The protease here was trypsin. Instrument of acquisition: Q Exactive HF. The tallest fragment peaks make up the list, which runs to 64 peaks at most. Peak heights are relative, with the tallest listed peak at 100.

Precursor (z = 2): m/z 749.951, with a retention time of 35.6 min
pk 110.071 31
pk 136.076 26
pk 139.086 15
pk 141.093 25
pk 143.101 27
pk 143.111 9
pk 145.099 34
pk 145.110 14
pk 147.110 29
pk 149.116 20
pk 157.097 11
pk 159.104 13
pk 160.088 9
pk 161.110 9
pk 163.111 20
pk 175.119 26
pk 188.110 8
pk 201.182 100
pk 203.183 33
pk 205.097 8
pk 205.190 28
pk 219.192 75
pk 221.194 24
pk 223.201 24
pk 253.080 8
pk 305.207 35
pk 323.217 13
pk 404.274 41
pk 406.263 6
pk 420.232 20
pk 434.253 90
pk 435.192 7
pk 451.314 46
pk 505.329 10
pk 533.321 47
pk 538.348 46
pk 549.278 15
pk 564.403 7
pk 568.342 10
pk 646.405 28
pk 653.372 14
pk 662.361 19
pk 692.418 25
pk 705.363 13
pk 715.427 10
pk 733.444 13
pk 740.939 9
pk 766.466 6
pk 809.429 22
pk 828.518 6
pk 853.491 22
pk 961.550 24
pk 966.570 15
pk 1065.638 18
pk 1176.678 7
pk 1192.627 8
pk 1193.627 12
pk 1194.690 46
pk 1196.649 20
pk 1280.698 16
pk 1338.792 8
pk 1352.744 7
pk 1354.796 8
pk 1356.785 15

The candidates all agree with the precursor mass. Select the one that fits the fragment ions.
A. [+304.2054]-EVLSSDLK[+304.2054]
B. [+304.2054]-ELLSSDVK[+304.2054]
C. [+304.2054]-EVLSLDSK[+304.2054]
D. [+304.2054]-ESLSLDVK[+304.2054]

(C)
Matched b and y ions per candidate: 10 for A, 4 for B, 12 for C and 4 for D.

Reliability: 0.99
Interpreted peaks:
a1 406.263
b1 434.253
y1 451.314
a2 505.329
b2 533.321
y2 538.348
b3 646.405
y3 653.372
b4-H2O 715.427
b4 733.444
precursor-H2O++ 740.939
y4 766.466
b5-H2O 828.518
y5 853.491
b6 961.550
y6 966.570
y7 1065.638